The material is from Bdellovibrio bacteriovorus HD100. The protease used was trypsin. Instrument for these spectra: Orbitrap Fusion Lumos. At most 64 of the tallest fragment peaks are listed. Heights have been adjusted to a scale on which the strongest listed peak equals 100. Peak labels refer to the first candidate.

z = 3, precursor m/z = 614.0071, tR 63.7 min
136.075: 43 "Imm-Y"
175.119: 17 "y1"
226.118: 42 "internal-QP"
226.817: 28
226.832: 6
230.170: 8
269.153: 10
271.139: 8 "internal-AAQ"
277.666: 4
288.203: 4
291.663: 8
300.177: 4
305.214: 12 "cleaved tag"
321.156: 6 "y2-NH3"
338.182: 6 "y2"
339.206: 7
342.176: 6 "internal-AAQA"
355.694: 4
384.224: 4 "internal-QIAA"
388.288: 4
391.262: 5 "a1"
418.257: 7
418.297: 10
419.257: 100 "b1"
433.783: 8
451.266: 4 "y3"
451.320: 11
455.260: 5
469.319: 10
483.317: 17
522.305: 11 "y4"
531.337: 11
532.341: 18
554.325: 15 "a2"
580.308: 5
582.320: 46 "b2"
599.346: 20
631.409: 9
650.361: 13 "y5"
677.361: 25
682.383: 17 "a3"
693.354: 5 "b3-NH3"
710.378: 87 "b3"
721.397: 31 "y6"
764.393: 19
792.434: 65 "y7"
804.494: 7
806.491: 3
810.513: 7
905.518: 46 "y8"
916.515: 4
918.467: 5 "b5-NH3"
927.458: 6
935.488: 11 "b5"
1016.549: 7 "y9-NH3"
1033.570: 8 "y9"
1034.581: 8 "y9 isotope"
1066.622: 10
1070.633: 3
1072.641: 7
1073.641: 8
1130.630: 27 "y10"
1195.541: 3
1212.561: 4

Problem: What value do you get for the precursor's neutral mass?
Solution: 1838.999 Da [(m/z − 1.00728) × 3].

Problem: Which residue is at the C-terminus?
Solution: That is arginine (R).

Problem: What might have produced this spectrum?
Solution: (+304.21)-NYQPQIAAQALYR 0.99

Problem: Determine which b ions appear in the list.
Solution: b1, b2, b3 and b5.

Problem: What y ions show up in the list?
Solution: y1, y2, y3, y4, y5, y6, y7, y8, y9 and y10.

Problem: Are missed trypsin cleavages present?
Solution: No.

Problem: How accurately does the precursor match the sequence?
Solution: The computed m/z is 614.0061; the error is therefore +1.7 ppm.